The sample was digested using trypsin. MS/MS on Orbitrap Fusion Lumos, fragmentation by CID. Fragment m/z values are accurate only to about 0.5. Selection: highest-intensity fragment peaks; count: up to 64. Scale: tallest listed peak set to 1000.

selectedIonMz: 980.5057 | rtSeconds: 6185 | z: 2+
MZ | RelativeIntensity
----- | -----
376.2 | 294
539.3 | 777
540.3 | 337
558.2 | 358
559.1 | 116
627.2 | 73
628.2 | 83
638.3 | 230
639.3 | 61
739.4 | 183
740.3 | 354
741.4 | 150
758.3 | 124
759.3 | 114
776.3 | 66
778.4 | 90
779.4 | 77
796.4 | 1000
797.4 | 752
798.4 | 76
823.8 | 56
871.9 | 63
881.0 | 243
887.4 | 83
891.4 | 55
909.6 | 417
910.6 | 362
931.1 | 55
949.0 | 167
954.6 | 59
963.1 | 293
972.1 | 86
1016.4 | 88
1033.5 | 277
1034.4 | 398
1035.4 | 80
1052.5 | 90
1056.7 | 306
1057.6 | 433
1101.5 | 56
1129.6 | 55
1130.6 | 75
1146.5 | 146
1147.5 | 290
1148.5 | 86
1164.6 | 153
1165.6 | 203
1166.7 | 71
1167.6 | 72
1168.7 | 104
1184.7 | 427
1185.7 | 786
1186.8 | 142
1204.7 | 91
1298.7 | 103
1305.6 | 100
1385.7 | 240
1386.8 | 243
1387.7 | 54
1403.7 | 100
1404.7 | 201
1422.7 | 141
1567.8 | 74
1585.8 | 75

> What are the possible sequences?
EAGGNM(ox)SIQFLGTVYK(tmt) (confident)

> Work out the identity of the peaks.
y1 = 376.2 | y2 = 539.3 | y2 isotope = 540.3 | b6-H2O = 558.2 | y3 = 638.3 | y3 isotope = 639.3 | y4 = 739.4 | b8-H2O = 758.3 | b8 = 776.3 | y5-H2O = 778.4 | y5 = 796.4 | b9-NH3 = 887.4 | y6-H2O = 891.4 | y6 = 909.6 | b10-H2O = 1033.5 | b10-NH3 = 1034.4 | b10-NH3 isotope = 1035.4 | y7 = 1056.7 | b11-H2O = 1146.5 | b11-NH3 = 1147.5 | b11-NH3 isotope = 1148.5 | b11 = 1164.6 | y8-NH3 = 1167.6 | y8 = 1184.7 | b13-NH3 = 1305.6 | b14-H2O = 1403.7 | b14-NH3 = 1404.7 | b15-NH3 = 1567.8

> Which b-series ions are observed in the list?
b8 and b11.

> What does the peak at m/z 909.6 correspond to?
The signal at m/z 909.6 corresponds to y6, namely the last 6 residues (LGTVYK), charge 1+.

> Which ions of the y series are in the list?
y1, y2, y3, y4, y5, y6, y7 and y8.